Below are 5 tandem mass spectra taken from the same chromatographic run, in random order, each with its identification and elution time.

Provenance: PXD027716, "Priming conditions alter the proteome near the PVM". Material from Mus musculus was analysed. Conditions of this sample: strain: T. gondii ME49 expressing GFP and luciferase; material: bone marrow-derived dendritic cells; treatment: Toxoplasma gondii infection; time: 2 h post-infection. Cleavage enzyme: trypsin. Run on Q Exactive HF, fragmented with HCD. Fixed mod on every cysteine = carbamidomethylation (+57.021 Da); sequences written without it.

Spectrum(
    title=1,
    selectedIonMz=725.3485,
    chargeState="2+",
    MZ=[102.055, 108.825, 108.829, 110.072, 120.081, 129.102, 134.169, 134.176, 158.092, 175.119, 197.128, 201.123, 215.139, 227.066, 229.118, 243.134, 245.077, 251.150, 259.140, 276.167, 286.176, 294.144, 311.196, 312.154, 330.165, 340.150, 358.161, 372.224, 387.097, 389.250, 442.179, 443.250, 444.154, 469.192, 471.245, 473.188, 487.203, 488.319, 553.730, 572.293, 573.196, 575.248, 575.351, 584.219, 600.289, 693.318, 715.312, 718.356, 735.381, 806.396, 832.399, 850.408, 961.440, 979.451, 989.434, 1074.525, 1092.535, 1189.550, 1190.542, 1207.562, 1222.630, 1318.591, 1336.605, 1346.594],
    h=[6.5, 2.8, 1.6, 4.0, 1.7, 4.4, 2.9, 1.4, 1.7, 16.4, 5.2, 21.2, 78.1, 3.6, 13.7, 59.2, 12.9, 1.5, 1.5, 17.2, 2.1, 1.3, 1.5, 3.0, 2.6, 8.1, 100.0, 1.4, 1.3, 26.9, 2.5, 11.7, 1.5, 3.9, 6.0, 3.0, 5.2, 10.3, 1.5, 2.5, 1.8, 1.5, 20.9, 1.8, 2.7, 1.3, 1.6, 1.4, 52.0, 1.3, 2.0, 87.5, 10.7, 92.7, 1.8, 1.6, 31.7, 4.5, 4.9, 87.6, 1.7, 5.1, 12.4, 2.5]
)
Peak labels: y1 = 175.119; y2 = 276.167; y3 = 389.250; y4 = 488.319; y5 = 575.351; y6 = 735.381; y7 = 850.408; y8 = 979.451; y9 = 1092.535; y10 = 1207.562; y11 = 1336.605; b2 = 243.134; b3 = 358.161; b4 = 471.245; b5 = 600.289; b6 = 715.312; y1-NH3 = 158.092; y2-NH3 = 259.140; y3-NH3 = 372.224; y6-NH3 = 718.356; y7-H2O = 832.399; y8-H2O = 961.440; y9-H2O = 1074.525; y10-H2O = 1189.550; y10-NH3 = 1190.542; y11-H2O = 1318.591; b3-H2O = 340.150; a2 = 215.139; a3 = 330.165; a4 = 443.250; a5 = 572.293; DL-CO internal = 201.123; ED-H2O internal = 227.066; DL internal = 229.118; ED internal = 245.077; DLED internal = 473.188; EDLE internal = 487.203; immonium E = 102.055
Best match: LEDLEDCSVLTR (confidence 0.99)
Recorded at 47.6 min

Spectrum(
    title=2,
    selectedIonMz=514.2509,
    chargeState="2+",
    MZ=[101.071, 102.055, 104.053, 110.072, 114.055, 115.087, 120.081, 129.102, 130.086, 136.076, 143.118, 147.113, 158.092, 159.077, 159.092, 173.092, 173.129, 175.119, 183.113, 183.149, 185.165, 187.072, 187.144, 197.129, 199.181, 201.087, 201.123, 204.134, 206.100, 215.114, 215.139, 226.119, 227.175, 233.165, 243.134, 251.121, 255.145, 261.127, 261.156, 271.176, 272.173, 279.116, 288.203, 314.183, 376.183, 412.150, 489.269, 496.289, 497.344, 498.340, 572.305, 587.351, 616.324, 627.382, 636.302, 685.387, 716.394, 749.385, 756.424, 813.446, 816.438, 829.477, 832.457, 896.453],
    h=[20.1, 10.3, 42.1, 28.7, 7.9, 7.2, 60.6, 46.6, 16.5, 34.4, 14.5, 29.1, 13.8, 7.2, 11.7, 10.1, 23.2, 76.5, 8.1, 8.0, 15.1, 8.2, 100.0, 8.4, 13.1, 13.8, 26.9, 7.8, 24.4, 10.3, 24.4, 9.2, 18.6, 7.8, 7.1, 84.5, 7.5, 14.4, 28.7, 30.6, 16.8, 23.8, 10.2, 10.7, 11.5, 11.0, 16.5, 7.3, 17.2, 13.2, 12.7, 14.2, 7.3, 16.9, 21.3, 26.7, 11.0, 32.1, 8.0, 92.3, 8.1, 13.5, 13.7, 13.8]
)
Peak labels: y1 = 147.113; y2 = 261.156; y3 = 376.183; y4 = 489.269; y5 = 636.302; y6 = 749.385; y7 = 896.453; b2 = 279.116; y1-H2O = 129.102; y1-NH3 = 130.086; y5-CH4SO = 572.305; y6-CH4SO = 685.387; y7-CH4SO = 832.457; a2 = 251.121; immonium M = 104.053; immonium F = 120.081
Best match: MFLM(ox)LDNK (confidence 0.99)
Recorded at 46.8 min

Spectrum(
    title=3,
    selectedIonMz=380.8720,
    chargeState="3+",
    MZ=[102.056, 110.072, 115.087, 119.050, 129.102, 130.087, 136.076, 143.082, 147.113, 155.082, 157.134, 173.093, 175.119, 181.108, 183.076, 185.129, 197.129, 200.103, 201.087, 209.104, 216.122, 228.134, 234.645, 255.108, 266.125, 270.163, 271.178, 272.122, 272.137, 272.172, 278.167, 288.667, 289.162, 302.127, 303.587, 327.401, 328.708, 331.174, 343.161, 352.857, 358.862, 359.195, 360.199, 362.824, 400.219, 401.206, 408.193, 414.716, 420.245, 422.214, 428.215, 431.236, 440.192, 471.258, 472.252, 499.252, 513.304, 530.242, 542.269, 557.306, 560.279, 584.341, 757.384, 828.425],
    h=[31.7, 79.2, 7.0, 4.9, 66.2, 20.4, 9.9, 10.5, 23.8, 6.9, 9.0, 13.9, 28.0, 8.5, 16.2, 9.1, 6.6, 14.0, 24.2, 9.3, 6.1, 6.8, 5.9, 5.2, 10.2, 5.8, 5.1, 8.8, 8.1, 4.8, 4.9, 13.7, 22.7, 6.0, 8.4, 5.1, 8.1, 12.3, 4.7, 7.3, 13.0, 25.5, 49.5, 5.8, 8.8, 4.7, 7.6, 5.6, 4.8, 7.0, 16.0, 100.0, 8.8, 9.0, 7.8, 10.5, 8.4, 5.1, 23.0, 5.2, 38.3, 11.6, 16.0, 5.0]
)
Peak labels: y1 = 147.113; y4 = 420.245; y5 = 557.306; y7 = 757.384; y8 = 828.425; y8++ = 414.716; y9++ = 471.258; b2 = 200.103; y1-H2O = 129.102; y1-NH3 = 130.087; b2-NH3 = 183.076; immonium E = 102.056; immonium H = 110.072
Best match: AQLAEAHSSVK (confidence 0.99)
Recorded at 16.1 min

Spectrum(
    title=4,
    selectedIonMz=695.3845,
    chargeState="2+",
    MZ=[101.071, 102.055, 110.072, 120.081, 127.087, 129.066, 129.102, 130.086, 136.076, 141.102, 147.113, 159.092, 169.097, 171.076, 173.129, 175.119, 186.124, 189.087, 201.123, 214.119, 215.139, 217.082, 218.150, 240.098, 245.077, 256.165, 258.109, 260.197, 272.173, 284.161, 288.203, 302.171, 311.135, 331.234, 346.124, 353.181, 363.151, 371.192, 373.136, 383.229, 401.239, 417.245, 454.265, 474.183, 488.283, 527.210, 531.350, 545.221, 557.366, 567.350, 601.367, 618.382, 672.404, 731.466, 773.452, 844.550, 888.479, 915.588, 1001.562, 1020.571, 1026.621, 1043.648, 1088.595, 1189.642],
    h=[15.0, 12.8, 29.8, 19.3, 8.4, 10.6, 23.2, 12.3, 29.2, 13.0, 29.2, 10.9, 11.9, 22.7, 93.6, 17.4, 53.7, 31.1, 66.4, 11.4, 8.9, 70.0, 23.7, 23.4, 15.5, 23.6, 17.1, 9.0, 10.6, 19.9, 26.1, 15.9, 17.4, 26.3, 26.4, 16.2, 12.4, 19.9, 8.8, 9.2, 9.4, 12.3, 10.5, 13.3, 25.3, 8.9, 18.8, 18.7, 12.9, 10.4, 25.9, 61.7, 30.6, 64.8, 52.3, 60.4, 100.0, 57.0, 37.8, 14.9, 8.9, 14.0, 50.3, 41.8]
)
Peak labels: y1 = 175.119; y2 = 288.203; y3 = 417.245; y4 = 488.283; y5 = 601.367; y6 = 672.404; y7 = 773.452; y8 = 888.479; y9 = 1001.562; y10 = 1088.595; y11 = 1189.642; b2 = 201.123; b3 = 302.171; b3-H2O = 284.161; b4-H2O = 371.192; a2 = 173.129; ALA internal = 256.165; immonium E = 102.055
Best match: SLTSLDTALAELR (confidence 0.99)
Recorded at 62.2 min

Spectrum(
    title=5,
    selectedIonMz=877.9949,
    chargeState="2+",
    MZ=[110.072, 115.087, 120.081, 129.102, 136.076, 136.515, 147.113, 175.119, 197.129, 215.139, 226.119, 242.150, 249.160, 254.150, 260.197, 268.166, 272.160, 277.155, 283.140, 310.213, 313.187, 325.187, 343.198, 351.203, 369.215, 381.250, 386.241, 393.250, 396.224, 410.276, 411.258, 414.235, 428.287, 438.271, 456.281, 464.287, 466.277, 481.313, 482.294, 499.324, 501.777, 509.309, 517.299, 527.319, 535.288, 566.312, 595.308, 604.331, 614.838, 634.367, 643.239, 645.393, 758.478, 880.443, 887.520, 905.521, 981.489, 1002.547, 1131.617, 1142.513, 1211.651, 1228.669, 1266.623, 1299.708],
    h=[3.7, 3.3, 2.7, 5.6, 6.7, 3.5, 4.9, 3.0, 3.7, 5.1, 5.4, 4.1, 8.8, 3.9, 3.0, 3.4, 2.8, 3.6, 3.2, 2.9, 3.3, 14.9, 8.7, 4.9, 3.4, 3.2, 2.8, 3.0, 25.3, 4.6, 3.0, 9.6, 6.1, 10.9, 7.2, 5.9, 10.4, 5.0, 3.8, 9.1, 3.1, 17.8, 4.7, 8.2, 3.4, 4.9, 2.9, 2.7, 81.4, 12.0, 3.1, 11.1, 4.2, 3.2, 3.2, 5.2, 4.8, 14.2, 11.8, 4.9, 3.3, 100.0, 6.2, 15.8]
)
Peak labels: y1 = 175.119; y4 = 466.277; y6 = 634.367; y9 = 905.521; y11 = 1131.617; y11++ = 566.312; y12 = 1228.669; y12++ = 614.838; y13 = 1299.708; b3 = 242.150; b4 = 343.198; b5 = 456.281; b6 = 527.319; y12-NH3 = 1211.651; b4-H2O = 325.187; b5-H2O = 438.271; b6-H2O = 509.309; a5 = 428.287; a6 = 499.324; LT-H2O internal = 197.129; LT internal = 215.139; GLT-H2O internal = 254.150; GLT internal = 272.160; GTLP internal = 369.215; PPEGTL internal = 595.308
Best match: AGLTLAPPEGTLPAPPPR (confidence 0.99)
Another precursor seems to contribute: VLHYGDLDDNPQGEVTFESLQEK, charge 3, m/z 878.42; its peaks: y1 = 147.113; y4 = 517.299; y5 = 604.331; y7 = 880.443; y8 = 981.489; b10 = 1142.513; y11 = 1266.623
Recorded at 55.6 min